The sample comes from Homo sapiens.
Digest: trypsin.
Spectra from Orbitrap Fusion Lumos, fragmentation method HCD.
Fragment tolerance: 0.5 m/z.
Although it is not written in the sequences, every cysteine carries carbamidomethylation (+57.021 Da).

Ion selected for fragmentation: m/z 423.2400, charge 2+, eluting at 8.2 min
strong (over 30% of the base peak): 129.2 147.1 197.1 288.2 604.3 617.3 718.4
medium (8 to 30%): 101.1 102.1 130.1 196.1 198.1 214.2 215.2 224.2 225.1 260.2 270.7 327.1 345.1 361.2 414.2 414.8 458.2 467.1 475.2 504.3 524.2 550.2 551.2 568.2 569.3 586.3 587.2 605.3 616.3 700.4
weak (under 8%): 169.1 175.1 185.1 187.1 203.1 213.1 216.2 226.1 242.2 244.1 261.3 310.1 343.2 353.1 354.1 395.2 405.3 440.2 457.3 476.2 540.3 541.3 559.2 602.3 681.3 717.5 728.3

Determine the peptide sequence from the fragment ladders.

Neutral precursor mass: 844.465 Da, from m/z 423.2400 at charge 2+.

y fragments, read from the C-terminus, starting with one water and one proton (19.018):
y1 147.1: +128.1 = K/Q
y2 260.2: +113.1 = L/I
y3 361.2: +101.0 = T
y4 475.2: +114.0 = N
y5 604.3: +129.1 = E
y6 717.5: +113.2 = L/I
Remainder from the last y ion to MH+: 128.0 = K/Q

The match is the peptide QIENTLK. Its calculated mass is 844.465 Da. These steps cannot tell L from I or K from Q.

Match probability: 99%
Peaks accounted for:
m/z 101.1: a1
m/z 129.2: y1-H2O
m/z 147.1: y1
m/z 214.2: a2
m/z 224.2: b2-H2O
m/z 225.1: b2-NH3
m/z 260.2: y2
m/z 353.1: b3-H2O
m/z 361.2: y3
m/z 414.2: precursor-H2O++
m/z 458.2: y4-NH3
m/z 467.1: b4-H2O
m/z 475.2: y4
m/z 476.2: y4 13C
m/z 568.2: b5-H2O
m/z 586.3: b5
m/z 604.3: y5
m/z 605.3: y5 13C
m/z 681.3: b6-H2O
m/z 700.4: y6-NH3
m/z 717.5: y6